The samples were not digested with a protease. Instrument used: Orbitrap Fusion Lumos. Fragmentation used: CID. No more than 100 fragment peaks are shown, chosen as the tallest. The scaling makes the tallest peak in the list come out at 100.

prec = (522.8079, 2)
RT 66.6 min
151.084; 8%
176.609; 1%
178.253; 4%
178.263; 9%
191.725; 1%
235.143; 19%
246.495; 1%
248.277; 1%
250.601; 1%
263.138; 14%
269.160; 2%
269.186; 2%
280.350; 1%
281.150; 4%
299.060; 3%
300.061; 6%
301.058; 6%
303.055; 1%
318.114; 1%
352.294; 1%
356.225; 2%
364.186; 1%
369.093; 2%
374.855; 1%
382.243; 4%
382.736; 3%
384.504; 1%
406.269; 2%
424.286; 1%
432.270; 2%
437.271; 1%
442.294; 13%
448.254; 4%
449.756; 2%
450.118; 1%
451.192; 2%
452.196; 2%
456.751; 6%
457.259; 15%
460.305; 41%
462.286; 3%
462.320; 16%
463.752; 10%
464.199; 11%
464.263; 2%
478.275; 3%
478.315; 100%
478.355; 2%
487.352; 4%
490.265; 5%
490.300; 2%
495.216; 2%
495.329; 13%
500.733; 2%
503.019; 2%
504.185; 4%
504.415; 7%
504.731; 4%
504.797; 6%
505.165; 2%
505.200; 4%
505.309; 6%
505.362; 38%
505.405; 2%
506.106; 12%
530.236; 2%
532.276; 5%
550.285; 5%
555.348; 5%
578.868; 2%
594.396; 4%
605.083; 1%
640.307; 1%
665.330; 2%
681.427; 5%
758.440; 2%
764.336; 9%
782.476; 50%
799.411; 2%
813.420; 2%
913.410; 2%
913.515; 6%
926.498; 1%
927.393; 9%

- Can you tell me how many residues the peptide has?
  9 residues long.

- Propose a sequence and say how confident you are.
  YVTSVILHI
Estimated confidence: 99%

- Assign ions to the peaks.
  235.143: a2, 263.138: b2, 269.160: y2, 364.186: b3, 382.243: y3, 382.736: y7-H2O^2, 432.270: y8-H2O^2, 448.254: b8-H2O^2, 457.259: b8^2, 495.329: y4, 532.276: b5-H2O, 550.285: b5, 594.396: y5, 681.427: y6, 758.440: b7-H2O, 782.476: y7, 913.515: b8